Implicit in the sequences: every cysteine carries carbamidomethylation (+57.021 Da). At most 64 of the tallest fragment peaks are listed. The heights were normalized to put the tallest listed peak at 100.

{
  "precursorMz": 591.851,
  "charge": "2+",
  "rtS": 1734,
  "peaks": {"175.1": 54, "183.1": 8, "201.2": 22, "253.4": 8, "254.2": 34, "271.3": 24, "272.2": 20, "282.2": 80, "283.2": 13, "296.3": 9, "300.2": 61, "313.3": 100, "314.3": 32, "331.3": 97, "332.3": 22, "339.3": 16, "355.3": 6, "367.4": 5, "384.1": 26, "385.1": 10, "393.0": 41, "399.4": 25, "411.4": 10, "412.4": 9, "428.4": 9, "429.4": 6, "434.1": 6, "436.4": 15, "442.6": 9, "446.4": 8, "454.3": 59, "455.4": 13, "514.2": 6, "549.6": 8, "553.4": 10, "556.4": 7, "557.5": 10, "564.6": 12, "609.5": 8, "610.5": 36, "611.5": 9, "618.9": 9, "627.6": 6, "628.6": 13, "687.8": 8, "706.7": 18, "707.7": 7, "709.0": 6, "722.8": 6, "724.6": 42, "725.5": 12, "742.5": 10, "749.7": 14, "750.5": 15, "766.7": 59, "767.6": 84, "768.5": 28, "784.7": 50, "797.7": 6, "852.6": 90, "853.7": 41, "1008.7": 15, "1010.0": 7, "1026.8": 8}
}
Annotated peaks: y1 +R 175.1, y2 +R 331.3, y3 +D 446.4, y6 +PLK 784.7, y6++ 393.0, y7++ +V 442.6, b2 +[Acetyl]-AS 201.2, b3 +V 300.2, b4 +V 399.4, b6 +PL 609.5, b8 +KD 852.6, b9 +R 1008.7, y2-H2O 313.3, y3-H2O 428.4, y4-H2O 556.4, y4-NH3 557.5, b2-H2O 183.1, b3-H2O 282.2, b8 isotope 853.7
Putative peptide: [Acetyl]-ASVVPLKDRR
Est. probability: 99%
Other contenders: -
PTMs: acetylation on the N-terminus; Monoisotopic mass: 1181.6881 Da; Bond coverage: 7 of 9; Observed mass: 1181.687 Da; Order not shown by the fragments: A1-S2, P5-L6

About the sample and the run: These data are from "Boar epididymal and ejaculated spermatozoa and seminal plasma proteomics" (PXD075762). Organism(s): Sus scrofa domesticus. SDS protein extraction, SDS-PAGE (4-20%) cut into 20 bands, in-gel digestion, C18 zip-tip cleanup; nanoLC (PepMap C18 50 cm, 90 min gradient) on LTQ Orbitrap Velos, positive DDA top-20 CID. Conditions of this sample: strain: Pietrain; material: epididymal spermatozoa; health: mature fertile; fraction: gel band 19; extract: SDS extraction, SDS-PAGE in-gel tryptic digest. The protein sample was treated with trypsin for digestion. How were the spectra acquired? On LTQ Orbitrap Velos, using CID. Fragment masses are of low resolution, good to about 0.5 m/z.